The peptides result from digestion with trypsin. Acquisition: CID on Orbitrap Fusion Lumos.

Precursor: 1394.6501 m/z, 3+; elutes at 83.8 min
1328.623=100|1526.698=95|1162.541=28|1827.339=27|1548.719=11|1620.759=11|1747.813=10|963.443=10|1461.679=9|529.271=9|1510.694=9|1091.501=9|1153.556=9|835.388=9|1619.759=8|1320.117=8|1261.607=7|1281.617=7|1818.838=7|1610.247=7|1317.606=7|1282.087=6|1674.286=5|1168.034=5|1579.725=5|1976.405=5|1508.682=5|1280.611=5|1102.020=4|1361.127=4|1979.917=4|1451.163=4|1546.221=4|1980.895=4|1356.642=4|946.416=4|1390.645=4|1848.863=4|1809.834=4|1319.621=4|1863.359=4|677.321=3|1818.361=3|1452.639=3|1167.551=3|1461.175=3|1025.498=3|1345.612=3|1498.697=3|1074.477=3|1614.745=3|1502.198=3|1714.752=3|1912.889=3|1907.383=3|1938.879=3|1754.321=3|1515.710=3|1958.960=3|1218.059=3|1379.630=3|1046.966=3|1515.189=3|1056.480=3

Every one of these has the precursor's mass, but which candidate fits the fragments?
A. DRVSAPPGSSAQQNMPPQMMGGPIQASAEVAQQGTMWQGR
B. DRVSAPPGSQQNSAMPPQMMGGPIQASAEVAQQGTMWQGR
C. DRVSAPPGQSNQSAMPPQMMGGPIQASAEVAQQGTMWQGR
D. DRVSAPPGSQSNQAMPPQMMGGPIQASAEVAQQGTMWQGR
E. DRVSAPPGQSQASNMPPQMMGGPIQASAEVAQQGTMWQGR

A, sequence DRVSAPPGSSAQQNMPPQMMGGPIQASAEVAQQGTMWQGR. b and y ions with a match: 35 for A, 29 for B, 29 for C, 29 for D and 31 for E.

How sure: 0.99
Interpreted peaks: {"529.271": "b5", "677.321": "y5", "835.388": "y7", "946.416": "y8-NH3", "963.443": "y8", "1025.498": "b11", "1046.966": "b20-H2O++", "1074.477": "y9-NH3", "1091.501": "y9", "1102.020": "y21++", "1153.556": "b12", "1162.541": "y10", "1167.551": "y22++", "1218.059": "b24++", "1261.607": "y11", "1281.617": "b13", "1282.087": "b25++", "1317.606": "b26++", "1319.621": "y25-H2O++", "1320.117": "y25-NH3++", "1328.623": "y25++", "1361.127": "b27++", "1390.645": "y12", "1451.163": "y27++", "1461.175": "b29++", "1461.679": "y13", "1498.697": "a15", "1502.198": "b30-NH3++", "1508.682": "b15-H2O", "1510.694": "b30++", "1515.189": "y28++", "1526.698": "b15", "1546.221": "b31++", "1548.719": "y14", "1610.247": "b32++", "1614.745": "y30++", "1619.759": "y15", "1620.759": "y15 iso1", "1674.286": "b33++", "1747.813": "y16", "1809.834": "b36-H2O++", "1818.838": "b36++", "1827.339": "y35++", "1848.863": "b18", "1979.917": "b19"}